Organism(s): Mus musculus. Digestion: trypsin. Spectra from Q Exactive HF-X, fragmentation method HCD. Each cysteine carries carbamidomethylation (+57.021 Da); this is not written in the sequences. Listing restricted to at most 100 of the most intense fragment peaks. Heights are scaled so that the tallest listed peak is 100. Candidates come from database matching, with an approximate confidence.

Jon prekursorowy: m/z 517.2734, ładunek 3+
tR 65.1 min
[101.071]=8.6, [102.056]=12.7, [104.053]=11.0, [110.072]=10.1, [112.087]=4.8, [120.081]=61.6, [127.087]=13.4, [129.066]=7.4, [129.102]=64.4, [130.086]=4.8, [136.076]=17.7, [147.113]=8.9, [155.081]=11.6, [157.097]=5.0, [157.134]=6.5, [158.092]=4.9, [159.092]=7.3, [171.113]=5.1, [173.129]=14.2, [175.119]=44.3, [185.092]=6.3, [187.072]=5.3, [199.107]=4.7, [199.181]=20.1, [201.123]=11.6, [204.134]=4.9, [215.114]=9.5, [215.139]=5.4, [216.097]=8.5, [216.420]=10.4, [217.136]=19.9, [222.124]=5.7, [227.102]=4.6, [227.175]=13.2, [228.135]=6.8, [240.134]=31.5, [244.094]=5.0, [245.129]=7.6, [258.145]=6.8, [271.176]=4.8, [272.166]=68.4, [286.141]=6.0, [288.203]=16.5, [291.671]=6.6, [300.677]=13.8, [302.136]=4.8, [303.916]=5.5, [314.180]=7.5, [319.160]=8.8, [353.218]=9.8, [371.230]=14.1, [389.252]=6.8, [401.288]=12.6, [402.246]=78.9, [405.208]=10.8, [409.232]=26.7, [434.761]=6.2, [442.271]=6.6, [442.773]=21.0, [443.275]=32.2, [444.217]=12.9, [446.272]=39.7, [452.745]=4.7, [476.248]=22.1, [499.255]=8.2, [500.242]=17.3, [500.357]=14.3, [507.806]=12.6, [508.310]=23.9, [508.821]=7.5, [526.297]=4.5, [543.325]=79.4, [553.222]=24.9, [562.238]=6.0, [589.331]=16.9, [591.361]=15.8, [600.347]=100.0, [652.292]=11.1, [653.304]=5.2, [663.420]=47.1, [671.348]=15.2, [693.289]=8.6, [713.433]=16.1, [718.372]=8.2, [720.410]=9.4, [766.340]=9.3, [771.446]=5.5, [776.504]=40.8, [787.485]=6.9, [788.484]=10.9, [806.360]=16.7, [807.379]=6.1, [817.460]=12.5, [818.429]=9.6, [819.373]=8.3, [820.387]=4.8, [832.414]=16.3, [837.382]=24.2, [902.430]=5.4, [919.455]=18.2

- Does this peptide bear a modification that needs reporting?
  No, none to report.

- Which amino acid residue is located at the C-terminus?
  Arginine, R.

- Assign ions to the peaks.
  immonium E at 102.056; immonium M at 104.053; immonium R-17 at 112.087; immonium F at 120.081; y1-17 at 158.092; y1 at 175.119; y2-17 at 271.176; y5^2 at 272.166; y2 at 288.203; y6-18^2 at 291.671; y6^2 at 300.677; internal-TEA at 302.136; y3 at 389.252; y4 at 446.272; y5-17 at 526.297; y5 at 543.325; y6 at 600.347; y7 at 713.433; b6 at 766.340; b7-18 at 819.373; b7 at 837.382

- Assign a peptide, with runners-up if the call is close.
  1. FKEMTEALGPGTIR - near certain
Probably mixed in: EKIYVLLR [z=2] - b2 at 258.145; b3 at 371.230; y3 at 401.288; y4 at 500.357; y5 at 663.420; y6 at 776.504